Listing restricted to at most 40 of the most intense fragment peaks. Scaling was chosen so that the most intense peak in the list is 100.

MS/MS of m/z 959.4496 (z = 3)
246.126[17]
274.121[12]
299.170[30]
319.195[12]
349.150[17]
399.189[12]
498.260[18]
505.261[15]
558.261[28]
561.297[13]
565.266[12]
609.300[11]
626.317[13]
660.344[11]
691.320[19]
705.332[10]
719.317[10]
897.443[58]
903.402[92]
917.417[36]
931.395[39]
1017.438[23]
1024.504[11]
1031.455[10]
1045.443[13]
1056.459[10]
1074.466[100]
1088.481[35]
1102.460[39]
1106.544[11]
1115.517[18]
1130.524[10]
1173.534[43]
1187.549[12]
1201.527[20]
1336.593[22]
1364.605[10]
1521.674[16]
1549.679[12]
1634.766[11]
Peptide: no peptide assigned

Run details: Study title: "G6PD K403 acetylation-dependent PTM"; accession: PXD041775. This one is from Homo sapiens. The study asks which posttranslational modifications of G6PD depend on acetylation of lysine 403. Site-specifically acetylated, Flag-tagged G6PD (acetyl-K403, or a control variant) was expressed in HEK293T cells by genetic code expansion, co-expressed with active Fyn kinase or catalytically inactive Fyn. It was then immunoprecipitated and analysed by LC-MS/MS for modification sites. The sample: strain: HEK293T; material: immunoprecipitated Flag-tagged G6PD (gel band); extract: anti-Flag immunoprecipitation, in-gel tryptic digest. Protein digestion was performed with trypsin. Acquisition details: instrument Q Exactive, fragmentation HCD.